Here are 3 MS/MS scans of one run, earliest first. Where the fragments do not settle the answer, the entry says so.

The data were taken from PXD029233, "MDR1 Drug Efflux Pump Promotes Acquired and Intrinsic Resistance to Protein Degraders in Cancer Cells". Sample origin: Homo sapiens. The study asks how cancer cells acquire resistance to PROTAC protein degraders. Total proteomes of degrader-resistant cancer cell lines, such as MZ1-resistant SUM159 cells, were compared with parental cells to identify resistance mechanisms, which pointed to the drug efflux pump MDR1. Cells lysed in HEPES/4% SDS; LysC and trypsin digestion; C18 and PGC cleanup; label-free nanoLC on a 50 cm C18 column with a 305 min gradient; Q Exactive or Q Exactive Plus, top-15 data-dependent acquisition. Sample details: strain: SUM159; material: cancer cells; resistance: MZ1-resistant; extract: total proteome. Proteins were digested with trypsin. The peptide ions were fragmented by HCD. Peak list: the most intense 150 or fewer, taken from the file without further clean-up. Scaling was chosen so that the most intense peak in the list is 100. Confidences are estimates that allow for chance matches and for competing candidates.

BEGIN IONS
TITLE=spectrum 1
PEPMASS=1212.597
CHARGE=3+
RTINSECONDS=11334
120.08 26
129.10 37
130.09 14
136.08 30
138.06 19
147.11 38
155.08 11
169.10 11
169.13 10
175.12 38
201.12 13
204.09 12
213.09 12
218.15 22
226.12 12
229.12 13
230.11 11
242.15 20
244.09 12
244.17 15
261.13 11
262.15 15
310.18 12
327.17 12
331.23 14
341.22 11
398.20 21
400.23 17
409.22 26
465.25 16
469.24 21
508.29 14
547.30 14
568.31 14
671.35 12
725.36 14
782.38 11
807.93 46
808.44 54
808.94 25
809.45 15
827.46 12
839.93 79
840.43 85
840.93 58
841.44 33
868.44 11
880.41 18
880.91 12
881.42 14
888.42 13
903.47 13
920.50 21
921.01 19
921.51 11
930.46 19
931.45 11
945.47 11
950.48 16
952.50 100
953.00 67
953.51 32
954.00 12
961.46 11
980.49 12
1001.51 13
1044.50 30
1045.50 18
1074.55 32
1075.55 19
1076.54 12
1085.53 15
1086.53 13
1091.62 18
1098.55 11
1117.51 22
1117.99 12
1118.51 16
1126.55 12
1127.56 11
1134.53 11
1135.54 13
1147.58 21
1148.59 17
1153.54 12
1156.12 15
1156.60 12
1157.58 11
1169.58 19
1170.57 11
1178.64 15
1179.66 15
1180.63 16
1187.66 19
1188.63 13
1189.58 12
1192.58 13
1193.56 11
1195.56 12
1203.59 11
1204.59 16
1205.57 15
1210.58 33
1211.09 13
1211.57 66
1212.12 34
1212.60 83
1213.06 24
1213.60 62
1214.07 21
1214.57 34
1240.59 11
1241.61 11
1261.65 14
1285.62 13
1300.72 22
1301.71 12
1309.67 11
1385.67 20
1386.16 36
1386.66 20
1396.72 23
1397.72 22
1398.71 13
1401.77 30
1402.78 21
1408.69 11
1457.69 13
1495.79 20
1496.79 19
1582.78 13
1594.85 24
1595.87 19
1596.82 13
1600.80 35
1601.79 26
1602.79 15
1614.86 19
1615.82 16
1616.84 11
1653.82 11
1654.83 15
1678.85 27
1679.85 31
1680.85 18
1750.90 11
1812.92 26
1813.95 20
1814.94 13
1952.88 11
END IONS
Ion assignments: 175.12 y1 +R; 262.15 y2 +S; 409.22 y3 +F; 508.29 y4 +V; 671.35 y5 +Y; 1134.53 y9; 1117.51 y20²⁺; 961.46 b9; 1074.55 b10 +L; 1187.66 b11 +L; 1300.72 b12 +L; 1401.77 b13 +T; 1135.54 b22-H2O²⁺; 1192.58 b23-H2O²⁺; 120.08 imm. F; 136.08 imm. Y; 1075.55 b10 M+1; 1402.78 b13 M+1
Call: RLSFTPDGSLLLTPAGC(+57.02)VESGENVM(+15.99)NTTYVFSR picked at isotope +1
Estimated confidence: 75%
Next best: RLSFTPDGSLLLTPAGC(+57.02)VESGEN(+0.98)VM(+15.99)NTTYVFSR 15%

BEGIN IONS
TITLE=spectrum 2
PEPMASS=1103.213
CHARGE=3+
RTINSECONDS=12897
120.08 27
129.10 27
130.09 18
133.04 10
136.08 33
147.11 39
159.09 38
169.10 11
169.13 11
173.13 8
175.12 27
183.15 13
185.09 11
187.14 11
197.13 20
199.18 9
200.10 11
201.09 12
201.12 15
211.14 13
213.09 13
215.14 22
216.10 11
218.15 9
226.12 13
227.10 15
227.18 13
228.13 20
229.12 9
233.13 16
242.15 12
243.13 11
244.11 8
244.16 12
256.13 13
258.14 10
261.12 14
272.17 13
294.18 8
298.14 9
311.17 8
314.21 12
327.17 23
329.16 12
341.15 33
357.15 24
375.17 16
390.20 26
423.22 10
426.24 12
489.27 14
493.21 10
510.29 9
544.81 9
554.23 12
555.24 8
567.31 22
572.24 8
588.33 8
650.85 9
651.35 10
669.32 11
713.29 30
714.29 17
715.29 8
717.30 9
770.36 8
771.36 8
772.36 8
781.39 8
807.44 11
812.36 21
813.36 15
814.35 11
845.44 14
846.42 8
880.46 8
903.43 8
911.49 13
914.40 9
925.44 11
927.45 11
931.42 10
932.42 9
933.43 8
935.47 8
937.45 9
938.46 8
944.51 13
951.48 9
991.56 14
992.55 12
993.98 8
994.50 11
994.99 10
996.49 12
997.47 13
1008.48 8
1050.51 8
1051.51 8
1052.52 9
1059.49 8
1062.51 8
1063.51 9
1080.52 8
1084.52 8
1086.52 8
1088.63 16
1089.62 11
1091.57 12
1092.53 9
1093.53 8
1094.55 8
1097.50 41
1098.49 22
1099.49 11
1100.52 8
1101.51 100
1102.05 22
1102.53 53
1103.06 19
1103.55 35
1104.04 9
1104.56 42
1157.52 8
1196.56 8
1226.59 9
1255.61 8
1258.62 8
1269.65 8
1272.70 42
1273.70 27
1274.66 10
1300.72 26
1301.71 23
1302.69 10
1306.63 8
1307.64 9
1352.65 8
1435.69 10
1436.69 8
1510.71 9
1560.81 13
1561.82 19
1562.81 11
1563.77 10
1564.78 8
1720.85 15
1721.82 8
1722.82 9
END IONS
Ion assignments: 147.11 y1 +K; 390.20 y3 +NE; 489.27 y4 +V; 588.33 y5 +V; 845.44 y7 +EQ; 423.22 y7²⁺; 944.51 y8 +V; 1091.57 y9 +F; 1435.69 y12 +ENT; 1563.77 y13 +Q; 1157.52 b11; 129.10 y1-H2O; 130.09 y1-NH3; 258.14 y2-H2O; 120.08 imm. F; 133.04 imm. C(cam); 1436.69 y12 M+1; 1564.78 y13 M+1
Call: ATSNANQDNQIC(+57.02)SILLQENTFVEQVVNEK picked at isotope +1
Estimated confidence: 85%
Modifications: carbamidomethylation on C12

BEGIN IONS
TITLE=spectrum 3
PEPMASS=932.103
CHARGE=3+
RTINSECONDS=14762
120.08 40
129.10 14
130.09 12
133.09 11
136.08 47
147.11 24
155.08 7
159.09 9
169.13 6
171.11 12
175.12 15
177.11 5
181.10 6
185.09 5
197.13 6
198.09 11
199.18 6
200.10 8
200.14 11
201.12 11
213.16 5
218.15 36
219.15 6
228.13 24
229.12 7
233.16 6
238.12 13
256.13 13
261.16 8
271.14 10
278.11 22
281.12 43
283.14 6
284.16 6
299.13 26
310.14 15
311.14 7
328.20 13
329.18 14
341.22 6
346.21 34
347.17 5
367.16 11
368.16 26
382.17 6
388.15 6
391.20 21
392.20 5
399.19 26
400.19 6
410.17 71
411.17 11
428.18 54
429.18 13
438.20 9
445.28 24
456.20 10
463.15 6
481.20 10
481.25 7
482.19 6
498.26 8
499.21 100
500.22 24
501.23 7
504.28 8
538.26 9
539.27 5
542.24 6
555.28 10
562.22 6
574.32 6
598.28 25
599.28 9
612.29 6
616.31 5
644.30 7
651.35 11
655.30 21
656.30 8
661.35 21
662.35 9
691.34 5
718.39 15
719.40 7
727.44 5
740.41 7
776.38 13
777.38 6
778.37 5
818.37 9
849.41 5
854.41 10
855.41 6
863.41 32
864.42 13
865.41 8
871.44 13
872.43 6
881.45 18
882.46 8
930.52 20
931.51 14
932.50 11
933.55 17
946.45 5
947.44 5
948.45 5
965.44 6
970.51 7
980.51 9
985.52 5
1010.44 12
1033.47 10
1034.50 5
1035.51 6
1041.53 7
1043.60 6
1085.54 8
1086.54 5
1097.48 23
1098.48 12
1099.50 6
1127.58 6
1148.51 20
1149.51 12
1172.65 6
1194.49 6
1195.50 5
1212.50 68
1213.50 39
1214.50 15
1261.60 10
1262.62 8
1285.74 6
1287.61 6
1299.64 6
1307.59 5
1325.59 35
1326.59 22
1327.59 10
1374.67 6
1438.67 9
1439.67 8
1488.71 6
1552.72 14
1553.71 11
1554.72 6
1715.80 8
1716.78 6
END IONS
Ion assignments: 175.12 y1 +R; 865.41 y7; 655.30 y11²⁺; 228.13 b3 +GGI; 341.22 b4 +L; 1035.51 b10; 1033.47 y9-H2O; 616.31 b12-H2O²⁺; 200.14 a3; 120.08 imm. F; 136.08 imm. Y
Call: GGILFSRC(+57.02)SGTIYAEEEGQETM(+15.99)KGR picked at isotope +2
Estimated confidence: 45%